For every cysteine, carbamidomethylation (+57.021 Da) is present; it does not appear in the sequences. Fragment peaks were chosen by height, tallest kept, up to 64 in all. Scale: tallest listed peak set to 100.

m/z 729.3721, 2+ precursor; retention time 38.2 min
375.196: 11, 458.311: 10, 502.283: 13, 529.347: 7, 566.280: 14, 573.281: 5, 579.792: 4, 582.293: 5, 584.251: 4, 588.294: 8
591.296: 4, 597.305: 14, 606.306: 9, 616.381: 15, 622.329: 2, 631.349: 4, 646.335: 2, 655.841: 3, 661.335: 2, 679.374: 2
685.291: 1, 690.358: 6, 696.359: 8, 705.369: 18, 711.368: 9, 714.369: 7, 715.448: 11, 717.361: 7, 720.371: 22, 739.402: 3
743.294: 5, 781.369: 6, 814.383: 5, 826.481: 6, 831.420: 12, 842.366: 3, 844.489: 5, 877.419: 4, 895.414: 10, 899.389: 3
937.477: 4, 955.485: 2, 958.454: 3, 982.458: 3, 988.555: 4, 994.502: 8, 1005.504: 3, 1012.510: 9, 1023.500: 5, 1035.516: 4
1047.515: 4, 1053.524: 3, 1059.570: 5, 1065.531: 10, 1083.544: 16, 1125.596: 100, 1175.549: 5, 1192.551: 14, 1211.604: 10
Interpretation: FVQAGSEVSALLGR with an aluminium ion in place of three protons (+23.958 Da) (unlocalised) (90%)
Protein: ATP synthase subunit beta, chloroplastic (atpB, P19366)
Explained peaks:
458.31: y4
529.35: y5
616.38: y6
715.45: y7
955.49: y9
1012.51: y10
1083.54: y11
1211.60: y12
606.31: y12++
655.84: y13++
743.29: b7
842.37: b8
937.48: y9-H2O
994.50: y10-H2O
1065.53: y11-H2O
597.31: y12-H2O++
720.37: parent-H2O++

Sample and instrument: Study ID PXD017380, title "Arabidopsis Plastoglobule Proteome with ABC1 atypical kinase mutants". The specimen is from Arabidopsis thaliana. Recorded for this sample: strain: Col-0; time: 2.5 weeks growth; medium: soil, 16 hour photoperiod. The proteins had been digested by trypsin. Instrument used: Q Exactive.